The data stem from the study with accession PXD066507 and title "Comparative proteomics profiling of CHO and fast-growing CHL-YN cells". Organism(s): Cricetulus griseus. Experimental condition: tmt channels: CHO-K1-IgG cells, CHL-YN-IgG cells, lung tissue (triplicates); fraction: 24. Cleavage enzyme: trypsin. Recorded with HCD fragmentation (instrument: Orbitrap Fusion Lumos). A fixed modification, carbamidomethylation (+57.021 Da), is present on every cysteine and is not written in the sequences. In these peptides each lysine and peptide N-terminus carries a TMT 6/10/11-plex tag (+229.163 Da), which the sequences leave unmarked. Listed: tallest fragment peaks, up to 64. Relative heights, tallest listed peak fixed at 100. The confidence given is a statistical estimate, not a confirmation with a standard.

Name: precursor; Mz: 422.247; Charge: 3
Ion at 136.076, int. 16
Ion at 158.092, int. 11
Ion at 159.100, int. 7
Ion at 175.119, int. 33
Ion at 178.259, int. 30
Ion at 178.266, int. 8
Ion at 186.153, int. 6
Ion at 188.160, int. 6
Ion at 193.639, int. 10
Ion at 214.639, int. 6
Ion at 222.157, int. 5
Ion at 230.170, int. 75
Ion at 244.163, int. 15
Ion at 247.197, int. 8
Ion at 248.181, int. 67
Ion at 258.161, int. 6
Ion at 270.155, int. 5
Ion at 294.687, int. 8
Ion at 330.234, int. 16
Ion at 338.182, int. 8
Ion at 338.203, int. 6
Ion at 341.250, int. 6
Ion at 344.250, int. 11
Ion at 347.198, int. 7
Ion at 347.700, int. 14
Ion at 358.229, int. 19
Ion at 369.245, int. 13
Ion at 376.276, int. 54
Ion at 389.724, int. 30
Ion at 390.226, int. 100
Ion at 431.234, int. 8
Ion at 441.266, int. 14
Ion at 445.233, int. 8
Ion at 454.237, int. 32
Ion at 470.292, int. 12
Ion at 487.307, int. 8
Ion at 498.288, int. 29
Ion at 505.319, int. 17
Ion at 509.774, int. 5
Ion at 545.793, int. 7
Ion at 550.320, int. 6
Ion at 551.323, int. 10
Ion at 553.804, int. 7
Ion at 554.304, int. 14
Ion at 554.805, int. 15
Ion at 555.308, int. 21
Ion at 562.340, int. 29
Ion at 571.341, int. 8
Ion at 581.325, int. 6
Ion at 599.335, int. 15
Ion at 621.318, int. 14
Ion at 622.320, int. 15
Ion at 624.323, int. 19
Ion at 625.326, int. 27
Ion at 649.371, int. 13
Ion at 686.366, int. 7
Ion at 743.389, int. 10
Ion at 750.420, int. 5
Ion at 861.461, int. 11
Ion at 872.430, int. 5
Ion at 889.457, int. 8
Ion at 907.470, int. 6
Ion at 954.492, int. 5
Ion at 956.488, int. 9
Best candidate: RETSGEK
Conf.: 0.99
Not ruled out: none found
Modifications: only the fixed ones
Formula: C47[13C]8H95N13[15N]2O18
Monoisotopic mass: 1263.7189 Da
Matched intensity: 31%
Fragment matches: 376.276 y1, 505.319 y2, 562.340 y3, 649.371 y4, 750.420 y5, 193.639 b1^2+, 258.161 b2^2+, 889.457 b6, 445.233 b6^2+, 487.307 y2-18, 431.234 y6-18^2+, 498.288 b2-17, 599.335 b3-17, 686.366 b4-17, 743.389 b5-17, 872.430 b6-17, 861.461 a6, 230.170 cleaved tag